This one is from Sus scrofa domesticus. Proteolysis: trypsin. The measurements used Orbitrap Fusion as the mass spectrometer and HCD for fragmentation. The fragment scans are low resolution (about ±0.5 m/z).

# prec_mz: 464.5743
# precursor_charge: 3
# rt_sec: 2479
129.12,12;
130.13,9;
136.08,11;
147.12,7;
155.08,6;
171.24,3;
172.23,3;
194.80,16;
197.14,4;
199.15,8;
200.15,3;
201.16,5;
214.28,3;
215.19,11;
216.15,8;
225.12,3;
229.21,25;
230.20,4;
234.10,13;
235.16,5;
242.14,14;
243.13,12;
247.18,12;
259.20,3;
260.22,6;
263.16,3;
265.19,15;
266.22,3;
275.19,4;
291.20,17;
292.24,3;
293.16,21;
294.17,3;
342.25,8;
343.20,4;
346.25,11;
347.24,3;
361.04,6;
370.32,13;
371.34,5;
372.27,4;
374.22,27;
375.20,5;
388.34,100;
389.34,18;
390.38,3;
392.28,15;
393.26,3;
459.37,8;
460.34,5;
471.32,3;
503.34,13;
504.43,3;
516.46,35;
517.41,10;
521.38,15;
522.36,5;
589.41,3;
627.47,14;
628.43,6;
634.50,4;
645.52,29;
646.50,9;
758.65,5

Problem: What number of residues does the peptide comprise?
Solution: A total of 13 residues.

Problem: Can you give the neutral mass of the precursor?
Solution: That works out to 1390.701 Da: (m/z − 1.00728) × 3.

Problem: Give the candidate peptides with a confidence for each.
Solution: EYVEILEGAPGSK
Chance of being right: 0.99

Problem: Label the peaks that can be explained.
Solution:
388.34: y4
516.46: y6
645.52: y7
374.22: b6^2+ or b3-H2O
293.16: b2
389.34: y4 iso1
291.20: y3
194.80: y4^2+
521.38: b4
392.28: b3
265.19: a2
370.32: y4-H2O
234.10: y2
129.12: y1-H2O
136.08: imm. Y
517.41: y6 iso1
646.50: y7 iso1
459.37: y5
147.12: y1
522.36: b4 iso1
371.34: y4-H2O iso1
758.65: y8
634.50: b5
275.19: b2-H2O
393.26: b3 iso1